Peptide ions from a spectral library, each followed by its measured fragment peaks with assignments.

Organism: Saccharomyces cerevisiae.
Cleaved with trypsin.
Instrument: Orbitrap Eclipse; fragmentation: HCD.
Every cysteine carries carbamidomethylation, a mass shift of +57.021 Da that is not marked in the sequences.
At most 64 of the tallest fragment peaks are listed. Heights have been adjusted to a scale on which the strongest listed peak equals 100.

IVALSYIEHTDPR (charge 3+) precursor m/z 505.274
[132.081,3] / [133.086,63] / [135.091,10] / [136.076,31] = imm. Y / [157.134,9] / [158.093,3] = y1-NH3 / [159.092,9] / [170.061,9]
[175.120,20] = y1 / [177.113,16] / [181.565,14] / [185.129,5] / [185.165,30] = a2 / [193.098,3] / [199.181,32] / [213.161,13] = b2
[221.129,3] / [227.177,11] / [229.131,3] / [246.157,11] / [249.161,4] / [255.146,4] = y2-NH3 / [272.173,95] = y2 / [284.198,8] = b3
[354.142,6] = int HTD / [359.242,6] / [377.137,3] / [409.221,5] / [440.698,4] / [464.959,5] / [466.243,21] / [472.326,4]
[483.187,6] = int EHTD / [490.962,4] / [492.295,4] / [496.709,22] / [510.214,3] / [532.228,11] / [547.264,6] / [548.267,7]
[563.332,13] / [567.747,10] / [581.271,17] / [586.369,7] / [596.270,4] / [625.309,4] = y5 / [652.308,10] / [661.352,7] = b12-H2O(2+)
[710.376,3] / [723.344,7] / [726.395,9] / [754.350,6] = y6 / [783.418,100] / [823.414,5] / [824.416,17] / [846.365,7]
[867.434,4] = y7 / [895.453,11] / [896.502,23] / [959.449,6] / [1012.478,4] / [1030.490,19] = y8 / [1117.530,5] = y9 / [1134.487,6]
Estimated confidence: almost certain, 99%

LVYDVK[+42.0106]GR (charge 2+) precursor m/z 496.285
[101.071,1] / [102.055,3] / [120.081,6] / [126.092,5] = imm. K(ac)-NH3 / [136.076,14] = imm. Y / [145.098,13] / [158.093,1] = y1-NH3 / [173.093,6]
[173.129,1] / [175.120,9] = y1 / [181.564,2] / [185.166,54] = a2 / [187.108,2] / [197.129,8] / [213.161,14] = b2 / [215.140,10]
[225.125,2] / [231.114,2] / [232.142,4] = y2 / [235.145,2] / [243.135,2] / [251.104,2] = int YD-CO / [251.162,1] = y4(2+) / [254.162,2]
[270.182,1] = int VK[+42.0106] / [279.099,4] = int YD / [288.121,8] / [293.163,1] / [310.681,1] / [345.226,5] / [354.167,1] / [359.194,1]
[361.184,2] / [378.168,2] = int VYD / [385.220,3] = y3-NH3 / [390.208,2] = y6(2+) / [402.248,9] = y3 / [405.230,2] / [454.975,2] / [456.259,3]
[473.285,9] / [476.212,2] / [501.316,28] = y4 / [504.298,4] / [548.273,2] = int YDVK[+42.0106] / [605.346,14] / [616.343,30] = y5 / [618.242,1]
[620.353,14] / [703.337,2] / [704.414,6] / [731.386,3] / [749.396,13] / [762.382,2] = y6-NH3 / [779.406,100] = y6 / [819.442,18]
[878.475,12] = y7 / [890.479,2]
Estimated confidence: almost certain, 99%

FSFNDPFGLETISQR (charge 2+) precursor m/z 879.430
[155.081,4] / [175.119,12] = y1 / [181.567,63] / [186.124,17] / [207.113,10] = a2 / [214.120,4] / [217.098,6] = b2-H2O / [228.136,4]
[235.109,11] = b2 / [258.145,3] / [262.120,6] = int FN / [288.084,5] / [294.953,18] / [303.179,3] = y2 / [341.217,3] / [354.703,3]
[364.166,7] = b3-H2O / [377.146,11] = int FND / [383.194,5] / [390.211,16] = y3 / [415.236,3] = int PFGL / [440.284,3] / [464.178,6] = int SFND / [496.989,3]
[503.294,5] = y4 / [566.227,4] / [574.310,10] = y10(2+) / [588.290,4] / [588.791,7] / [594.221,4] = b5-NH3 / [604.343,13] = y5 / [611.247,8] = b5
[645.332,6] / [707.397,18] / [719.965,3] / [733.386,18] = y6 / [765.411,3] / [765.904,4] / [778.435,9] / [807.773,3]
[808.446,4] / [846.472,8] = y7 / [891.514,7] / [903.492,30] = y8 / [923.537,8] / [934.023,4] / [969.542,9] / [1005.060,4]
[1019.572,9] / [1020.570,12] / [1050.560,17] = y9 / [1062.490,3] / [1084.585,6] / [1130.591,5] = y10-NH3 / [1134.121,4] / [1147.613,100] = y10
[1162.630,8] / [1203.150,4] / [1211.160,35] / [1234.676,3] / [1262.640,13] = y11 / [1356.664,6] / [1376.687,9] = y12 / [1523.757,3] = y13
Estimated confidence: almost certain, 99%

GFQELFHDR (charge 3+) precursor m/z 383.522
[110.071,18] = imm. H / [116.071,3] / [120.081,100] = imm. F / [126.092,18] / [129.066,2] / [129.102,8] / [136.076,6] / [143.071,7]
[158.093,6] = y1-NH3 / [159.092,4] / [167.082,3] / [170.061,7] / [173.129,3] / [175.119,31] = y1 / [177.103,43] = a2 / [181.560,3]
[181.570,6] / [195.077,5] / [197.129,3] / [201.124,6] / [205.097,2] = b2 / [212.104,8] / [213.088,3] / [214.107,12] = y3(2+)
[215.140,5] / [230.114,4] = int QE-CO / [240.098,7] = int QE-H2O / [241.083,4] / [253.094,4] = int HD / [257.140,3] = int FH-CO / [258.109,4] = int QE / [273.120,3] = y2-NH3
[273.149,4] / [279.135,4] / [285.135,5] = int FH / [287.641,9] = y4(2+) / [288.204,2] / [290.147,13] = y2 / [291.160,5] / [295.155,2]
[301.144,4] / [307.155,5] / [309.171,4] / [319.155,10] / [320.136,4] / [337.165,19] / [344.182,3] = y5(2+) / [347.150,3]
[353.182,3] / [354.166,2] / [365.041,3] / [365.160,13] / [366.192,6] / [399.236,2] / [399.699,3] = y6-H2O(2+) / [410.179,5] = y3-NH3
[416.262,3] / [427.205,27] = y3 / [463.728,4] = y7-H2O(2+) / [464.224,6] = y7-NH3(2+) / [557.248,3] = y4-NH3 / [574.274,27] = y4 / [687.357,15] = y5 / [816.399,4] = y6
Estimated confidence: almost certain, 99%

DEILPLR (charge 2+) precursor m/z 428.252
[98.984,11] / [110.072,2] / [120.081,4] / [126.092,11] / [136.076,3] / [141.102,4] / [149.045,5] / [157.134,3]
[158.093,2] = y1-NH3 / [167.056,3] / [175.120,15] = y1 / [181.061,4] / [181.560,4] / [181.570,9] / [183.113,17] / [193.132,2]
[194.082,2] / [199.072,2] / [199.181,3] / [200.140,6] / [208.954,7] / [211.108,13] / [212.140,2] / [217.083,11] = a2
[217.134,14] / [223.109,2] / [228.135,14] / [245.077,15] = b2 / [245.129,12] / [255.146,14] / [271.177,2] = y2-NH3 / [272.172,17]
[288.204,2] = y2 / [315.193,38] / [334.184,2] / [341.019,13] / [355.188,15] / [358.162,2] = b3 / [358.213,3] / [359.029,32]
[365.160,2] / [368.230,9] = y3-NH3 / [379.702,3] / [385.257,40] = y3 / [401.288,2] / [410.210,2] / [465.963,2] / [483.269,2]
[498.340,19] = y4 / [501.314,2] / [516.315,3] / [532.325,41] / [533.284,5] / [605.378,2] / [611.424,15] = y5 / [612.351,3]
[629.378,100] / [644.313,2] / [661.339,2] / [671.420,6] / [742.458,5] / [743.428,4] / [754.391,2] / [758.394,3]
Estimated confidence: almost certain, 99%